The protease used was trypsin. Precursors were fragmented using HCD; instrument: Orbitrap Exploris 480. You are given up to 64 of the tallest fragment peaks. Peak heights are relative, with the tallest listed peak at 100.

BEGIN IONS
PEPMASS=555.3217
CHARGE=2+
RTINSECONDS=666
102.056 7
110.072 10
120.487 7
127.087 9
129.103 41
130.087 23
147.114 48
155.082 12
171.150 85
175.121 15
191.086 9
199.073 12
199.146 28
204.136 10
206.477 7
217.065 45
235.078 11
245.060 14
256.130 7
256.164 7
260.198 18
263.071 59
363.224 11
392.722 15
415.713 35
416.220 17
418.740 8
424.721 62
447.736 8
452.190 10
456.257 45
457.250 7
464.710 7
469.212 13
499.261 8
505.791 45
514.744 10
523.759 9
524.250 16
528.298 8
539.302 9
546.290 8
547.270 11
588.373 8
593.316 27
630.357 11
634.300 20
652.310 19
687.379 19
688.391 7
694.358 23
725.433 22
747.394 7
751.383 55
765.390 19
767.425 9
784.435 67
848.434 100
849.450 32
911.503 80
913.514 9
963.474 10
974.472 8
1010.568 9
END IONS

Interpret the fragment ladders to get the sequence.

The precursor at m/z 555.3217, charge 2+, has a neutral mass of 1108.629 Da.

y ions in order from the C-terminus, measured from water plus a proton (19.018):
y1 147.114: +128.096 = K
y2 260.198: +113.084 = L/I
y(n) 588.373: +328.175 = a gap, left open
y(n) 725.433: +137.060 = H
y(n) 911.503: +186.070 = possibly W, or A + D, or E + G
y(n) 1010.568: +99.065 = V
Final y -> MH+: 99.07 = V

b ladder, starting at 1.007 for a proton, read from the N-terminus:
b2 199.146: +198.139 = a mass that would fit V + V
b3 256.164: +57.018 = G
b(n) 751.383: +495.219 = a gap, left open
From the last b ion to the whole peptide (MH+, less water): 340.24 = a gap, left open

From b 256.164, y 725.433 and the neutral mass: 129.05 = E
From b 751.383, y 588.373 and the neutral mass: 229.11 = possibly Q + T
From b 751.383, y 260.198 and the neutral mass: 99.06 = V

Reading, N- to C-terminus: VVGEH<gap 229.11>VLK (unresolved stretches are given as masses). I and L are not distinguished.

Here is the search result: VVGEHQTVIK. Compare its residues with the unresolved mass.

229.11: QT, 229.106 by calculation
The peptide's calculated mass is 1108.624 Da.

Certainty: 0.99
Matched peaks: 102.056 immonium E, 110.072 immonium H, 129.103 y1-18, 130.087 y1-17, 147.114 y1, 171.150 a2, 199.146 b2, 256.164 b3, 260.198 y2, 363.224 y6^2, 418.740 y7-18^2, 447.736 y8-17^2, 452.190 internal GEHQ, 456.257 y8^2, 505.791 y9^2, 588.373 y5, 725.433 y6, 751.383 b7, 911.503 y8, 1010.568 y9